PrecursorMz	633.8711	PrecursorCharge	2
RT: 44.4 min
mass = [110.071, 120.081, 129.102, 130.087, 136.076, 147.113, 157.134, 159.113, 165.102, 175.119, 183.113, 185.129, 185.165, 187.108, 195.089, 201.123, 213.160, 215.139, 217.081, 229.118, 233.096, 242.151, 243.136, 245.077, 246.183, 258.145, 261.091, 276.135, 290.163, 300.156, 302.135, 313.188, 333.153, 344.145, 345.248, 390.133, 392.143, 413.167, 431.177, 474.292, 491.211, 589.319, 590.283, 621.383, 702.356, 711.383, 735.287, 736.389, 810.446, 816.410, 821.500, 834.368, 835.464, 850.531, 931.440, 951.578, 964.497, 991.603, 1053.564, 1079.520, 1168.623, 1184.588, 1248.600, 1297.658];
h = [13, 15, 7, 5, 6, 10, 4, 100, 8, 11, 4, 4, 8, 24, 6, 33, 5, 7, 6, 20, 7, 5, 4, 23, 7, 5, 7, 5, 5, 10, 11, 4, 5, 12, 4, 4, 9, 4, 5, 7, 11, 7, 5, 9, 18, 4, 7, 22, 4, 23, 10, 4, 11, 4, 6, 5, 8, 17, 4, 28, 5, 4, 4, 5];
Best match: FQGLSLPVHLR
Conf.: 90%
Molecular formula: C59H95N17O14
Monoisotopic mass: 1265.7244 Da
Error: +2.5 ppm
Share of listed intensity explained: 13%
Bonds covered: 5 of 10
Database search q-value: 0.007
Protein: Large ribosomal subunit protein mL39 (MRPL39, A0A3Q1M488)
Position in protein: 294-304
Species: Bos taurus
Interpreted peaks:
- y9, 991.603
- imm(F), 120.081
- imm(H), 110.071
- y1, 175.119
- y7, 821.500
- y5, 621.383
- b3, 333.153
- b2, 276.135
Probable co-eluting peptide: SVDEVFDEVVK [z=2] - y1 147.113, b2 187.108, y2 246.183, b3 302.135, y3 345.248, b4 431.177, y4 474.292, y5 589.319, y6 736.389, y8 964.497, y9 1079.520

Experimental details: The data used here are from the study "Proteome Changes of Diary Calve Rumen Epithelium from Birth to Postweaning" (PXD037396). Taxonomy: Bos taurus. Protein digestion was performed with trypsin. Spectra were recorded on Q Exactive HF using HCD fragmentation.